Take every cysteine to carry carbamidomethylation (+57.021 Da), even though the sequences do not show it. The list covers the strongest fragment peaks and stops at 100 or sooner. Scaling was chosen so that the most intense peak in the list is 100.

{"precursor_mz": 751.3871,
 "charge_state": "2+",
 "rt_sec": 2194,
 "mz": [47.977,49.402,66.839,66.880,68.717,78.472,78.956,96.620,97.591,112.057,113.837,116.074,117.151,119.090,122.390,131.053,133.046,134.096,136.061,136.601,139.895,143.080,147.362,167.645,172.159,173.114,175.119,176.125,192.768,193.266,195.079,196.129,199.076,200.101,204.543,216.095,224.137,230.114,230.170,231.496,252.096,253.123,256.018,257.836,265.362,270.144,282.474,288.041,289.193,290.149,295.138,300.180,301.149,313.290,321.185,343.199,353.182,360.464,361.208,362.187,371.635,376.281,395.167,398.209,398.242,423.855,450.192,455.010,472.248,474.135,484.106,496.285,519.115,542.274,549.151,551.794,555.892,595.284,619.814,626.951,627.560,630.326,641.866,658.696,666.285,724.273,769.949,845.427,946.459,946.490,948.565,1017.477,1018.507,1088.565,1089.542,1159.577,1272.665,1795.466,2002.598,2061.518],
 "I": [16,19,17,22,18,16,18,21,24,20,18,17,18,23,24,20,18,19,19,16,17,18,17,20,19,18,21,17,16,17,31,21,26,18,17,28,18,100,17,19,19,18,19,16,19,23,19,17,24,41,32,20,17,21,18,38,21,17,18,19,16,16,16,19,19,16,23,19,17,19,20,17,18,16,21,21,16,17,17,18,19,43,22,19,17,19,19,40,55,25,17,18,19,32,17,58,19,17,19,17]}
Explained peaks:
m/z 230.114: b2
m/z 1159.577: y12
m/z 946.459: y9
m/z 630.326: y6
m/z 845.427: y8
m/z 343.199: b3
m/z 1088.565: y11
m/z 175.119: y1
m/z 1272.665: y13
m/z 542.274: y5-NH3
Match: TQLAAATSQAQAANR (99%)
Modified residues: none
Molecular formula: C60H104N22O23
Theoretical neutral mass: 1500.7645 Da
Mass error: -3.2 ppm
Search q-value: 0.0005

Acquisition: The sample comes from Chlamydomonas reinhardtii. Sample conditions: strain: CC-503 cw92 mt+; material: cells; extract: nuclear proteins; medium: TAP medium; time: 24 h. Digestion enzyme: trypsin. The mass spectrometer used for acquisition was maXis.